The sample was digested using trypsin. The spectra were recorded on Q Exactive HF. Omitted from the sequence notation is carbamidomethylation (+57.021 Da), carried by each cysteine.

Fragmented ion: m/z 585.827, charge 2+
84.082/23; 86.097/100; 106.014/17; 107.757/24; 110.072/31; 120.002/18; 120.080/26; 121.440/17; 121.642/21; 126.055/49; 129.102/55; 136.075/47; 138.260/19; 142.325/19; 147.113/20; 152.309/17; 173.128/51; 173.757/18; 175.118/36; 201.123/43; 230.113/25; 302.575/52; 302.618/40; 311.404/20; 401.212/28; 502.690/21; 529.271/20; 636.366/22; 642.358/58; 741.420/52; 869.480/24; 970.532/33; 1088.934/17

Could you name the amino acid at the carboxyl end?
Arginine, R.

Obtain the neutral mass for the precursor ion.
By the relation M = (m/z − 1.00728) × 2, M is 1169.639 Da.

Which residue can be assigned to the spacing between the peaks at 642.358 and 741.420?
The match is valine (V): gap 99.062, residue mass 99.068.

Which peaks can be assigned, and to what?
86.097 = immonium L/I; 173.128 = a_2; 175.118 = y_1; 201.123 = b_2; 230.113 = int. TQ; 401.212 = y_3; 529.271 = y_4; 642.358 = y_5; 741.420 = y_6; 869.480 = y_7; 970.532 = y_8

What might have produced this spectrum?
SLTQVLQPER
Match confidence: 99%
Competing matches: nothing close

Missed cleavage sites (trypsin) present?
Count: 0.